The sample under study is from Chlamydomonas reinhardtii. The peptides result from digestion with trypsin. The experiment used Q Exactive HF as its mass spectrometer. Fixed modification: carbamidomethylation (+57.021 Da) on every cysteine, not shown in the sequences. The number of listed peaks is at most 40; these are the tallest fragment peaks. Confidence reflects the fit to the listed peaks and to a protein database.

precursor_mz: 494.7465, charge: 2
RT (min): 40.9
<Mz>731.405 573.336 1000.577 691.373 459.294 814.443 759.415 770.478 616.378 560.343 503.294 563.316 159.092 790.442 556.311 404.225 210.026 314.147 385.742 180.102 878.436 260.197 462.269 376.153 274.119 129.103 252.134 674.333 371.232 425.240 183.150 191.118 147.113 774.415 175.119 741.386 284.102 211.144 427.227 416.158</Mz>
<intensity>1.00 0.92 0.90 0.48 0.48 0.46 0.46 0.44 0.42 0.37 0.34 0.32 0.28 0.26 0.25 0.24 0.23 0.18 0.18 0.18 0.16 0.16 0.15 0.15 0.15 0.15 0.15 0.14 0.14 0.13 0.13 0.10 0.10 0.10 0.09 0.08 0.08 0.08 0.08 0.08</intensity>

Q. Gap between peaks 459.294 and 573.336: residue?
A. The interval measures 114.042 and matches asparagine (N), residue mass 114.043.

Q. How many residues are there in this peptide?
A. A total of 9 residues.

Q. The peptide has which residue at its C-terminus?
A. Lysine, K.

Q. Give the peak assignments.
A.
y1 147.113
y2 260.197
y4 459.294
y5 573.336
y6 759.415
b4 416.158
y1-H2O 129.103
y3-NH3 371.232
y5-NH3 556.311
internal-NAQ 314.147
internal-NAQL 427.227
imm. W 159.092

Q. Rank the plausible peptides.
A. {"GGDWNAQLK": "99%"}

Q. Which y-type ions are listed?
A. y1, y2, y4, y5 and y6.

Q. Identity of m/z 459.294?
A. The ion at m/z 459.294 is y4, corresponding to the last 4 residues (AQLK), charge 1+.

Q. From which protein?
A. Uncharacterized protein (CHLRE_10g424450v5, A8ICB0), residues 183 to 191.